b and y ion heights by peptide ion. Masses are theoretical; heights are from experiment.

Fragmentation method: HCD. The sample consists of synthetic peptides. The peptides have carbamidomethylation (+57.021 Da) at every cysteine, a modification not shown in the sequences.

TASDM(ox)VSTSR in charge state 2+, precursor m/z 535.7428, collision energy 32
173.092 → 65 b2
175.119 → 6 y1
260.124 → 10 b3
262.151 → 8 y2
348.671 → 15 y6^2+
363.199 → 18 y3
375.151 → 6 b4
406.184 → 9 y7^2+
449.700 → 19 y8^2+
450.231 → 77 y4
485.219 → 9 y9^2+
522.186 → 4 b5
549.299 → 59 y5
621.255 → 2 b6
696.334 → 27 y6
811.361 → 28 y7
898.393 → 100 y8
969.431 → 6 y9

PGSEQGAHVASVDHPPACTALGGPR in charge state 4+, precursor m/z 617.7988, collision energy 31
155.081 → 4 b2
175.119 → 2 y1
242.114 → 2 b3
371.156 → 3 b4
382.670 → 26 b8^2+
386.215 → 6 y4
432.204 → 6 b9^2+
458.213 → 4 b14^3+
467.723 → 3 b10^2+
499.215 → 2 b5
499.299 → 4 y5
500.256 → 7 y10^2+
511.239 → 3 b11^2+
548.782 → 70 y11^2+
570.336 → 3 y6
599.937 → 2 b18^3+
614.641 → 2 y18^3+
617.311 → 7 y12^2+
618.286 → 100 b13^2+
627.273 → 5 b7
657.327 → 1 y20^3+
671.383 → 3 y7
674.825 → 3 y13^2+
686.816 → 7 b14^2+
700.013 → 1 y21^3+
724.359 → 2 y14^2+
735.342 → 1 b15^2+
743.027 → 1 y22^3+
764.332 → 6 b8
767.875 → 8 y15^2+
772.038 → 6 y23^3+
791.045 → 21 y24^3+
803.394 → 22 y16^2+
831.414 → 3 y8
852.928 → 10 y17^2+
863.401 → 1 b9
902.451 → 3 y9
921.457 → 2 y18^2+
985.487 → 4 y20^2+
999.504 → 15 y10
1096.557 → 12 y11
1235.565 → 6 b13

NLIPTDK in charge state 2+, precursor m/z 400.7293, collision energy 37
147.113 → 43 y1
228.134 → 32 b2
230.624 → 8 y4^2+
262.140 → 72 y2
341.218 → 11 b3
363.187 → 46 y3
460.240 → 100 y4
573.324 → 14 y5

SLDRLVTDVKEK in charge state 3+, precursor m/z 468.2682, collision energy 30
147.113 → 5 y1
201.123 → 14 b2
236.629 → 4 b4^2+
252.163 → 22 y4^2+
276.155 → 11 y2
293.171 → 8 b5^2+
309.676 → 3 y5^2+
316.150 → 3 b3
342.706 → 2 b6^2+
360.200 → 15 y6^2+
404.250 → 20 y3
409.735 → 2 y7^2+
472.251 → 15 b4
500.277 → 2 b9^2+
503.319 → 21 y4
544.327 → 12 y9^2+
585.336 → 45 b5
601.841 → 100 y10^2+
618.346 → 24 y5
658.383 → 16 y11^2+
684.404 → 22 b6
719.393 → 49 y6
785.452 → 3 b7
818.462 → 5 y7
900.479 → 18 b8

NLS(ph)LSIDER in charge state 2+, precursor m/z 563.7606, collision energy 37
175.119 → 26 y1
228.134 → 11 b2
304.162 → 100 y2
395.133 → 4 b3
419.188 → 17 y3
532.273 → 12 y4
619.305 → 54 y5
732.389 → 36 y6
899.387 → 4 y7